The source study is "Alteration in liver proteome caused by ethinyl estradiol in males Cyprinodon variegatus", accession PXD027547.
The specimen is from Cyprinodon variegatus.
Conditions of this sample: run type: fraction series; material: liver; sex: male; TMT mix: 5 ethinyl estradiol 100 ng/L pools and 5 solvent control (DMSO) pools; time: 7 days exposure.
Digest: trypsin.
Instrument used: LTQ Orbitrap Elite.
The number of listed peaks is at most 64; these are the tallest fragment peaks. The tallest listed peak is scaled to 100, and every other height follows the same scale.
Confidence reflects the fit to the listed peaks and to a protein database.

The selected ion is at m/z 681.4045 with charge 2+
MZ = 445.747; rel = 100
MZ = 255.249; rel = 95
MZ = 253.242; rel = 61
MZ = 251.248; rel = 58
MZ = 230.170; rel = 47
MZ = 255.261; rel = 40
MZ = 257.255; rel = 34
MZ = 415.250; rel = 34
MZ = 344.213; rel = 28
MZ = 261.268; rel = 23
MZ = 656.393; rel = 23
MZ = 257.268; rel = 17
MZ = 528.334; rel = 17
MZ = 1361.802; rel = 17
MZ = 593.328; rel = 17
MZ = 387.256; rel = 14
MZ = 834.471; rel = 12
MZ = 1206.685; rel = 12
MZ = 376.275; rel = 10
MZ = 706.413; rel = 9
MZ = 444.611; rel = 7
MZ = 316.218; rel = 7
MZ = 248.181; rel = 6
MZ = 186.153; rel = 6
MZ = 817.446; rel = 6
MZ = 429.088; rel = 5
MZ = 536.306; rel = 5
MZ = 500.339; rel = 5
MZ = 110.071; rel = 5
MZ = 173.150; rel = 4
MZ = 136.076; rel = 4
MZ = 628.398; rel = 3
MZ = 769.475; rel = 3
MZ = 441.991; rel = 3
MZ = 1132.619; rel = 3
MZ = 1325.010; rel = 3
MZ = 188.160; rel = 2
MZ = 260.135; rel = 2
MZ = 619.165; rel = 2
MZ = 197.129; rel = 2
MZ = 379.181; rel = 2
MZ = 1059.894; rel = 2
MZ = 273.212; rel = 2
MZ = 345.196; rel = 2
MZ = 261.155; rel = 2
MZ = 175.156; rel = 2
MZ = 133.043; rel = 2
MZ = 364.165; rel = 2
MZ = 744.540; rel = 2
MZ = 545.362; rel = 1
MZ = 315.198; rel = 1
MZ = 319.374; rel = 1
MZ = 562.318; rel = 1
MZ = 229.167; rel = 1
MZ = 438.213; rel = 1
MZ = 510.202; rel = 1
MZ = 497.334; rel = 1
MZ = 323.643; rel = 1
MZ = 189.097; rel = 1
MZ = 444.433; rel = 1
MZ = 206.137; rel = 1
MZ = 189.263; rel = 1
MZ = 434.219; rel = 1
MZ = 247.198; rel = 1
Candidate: (+229.16)-NAIQLGC(+57.02)K(+229.16)
Posterior probability: 99%
PTMs: a TMT 6/10/11-plex tag on the N-terminus, carbamidomethylation on C7 and a TMT 6/10/11-plex tag on K8; Explained intensity: 33%; Bonds covered: 7 of 7; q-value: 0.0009; Source protein: 5-demethoxyubiquinone hydroxylase, mitochondrial (COQ7, A0A3Q2DCW7); Protein positions: 210-217; Species: Cyprinodon variegatus
Fragment assignments: C(cam) immonium at 133.04 | intact tag at 230.17 | a1 at 316.22 | b1 at 344.21 | y4-NH3++ at 345.20 | y1 at 376.28 | a2 at 387.26 | b2 at 415.25 | a3 at 500.34 | b3 at 528.33 | y2 at 536.31 | y3 at 593.33 | a4 at 628.40 | b4 at 656.39 | y4 at 706.41 | b5 at 769.48 | y5-NH3 at 817.45 | y5 at 834.47 | precursor at 1361.80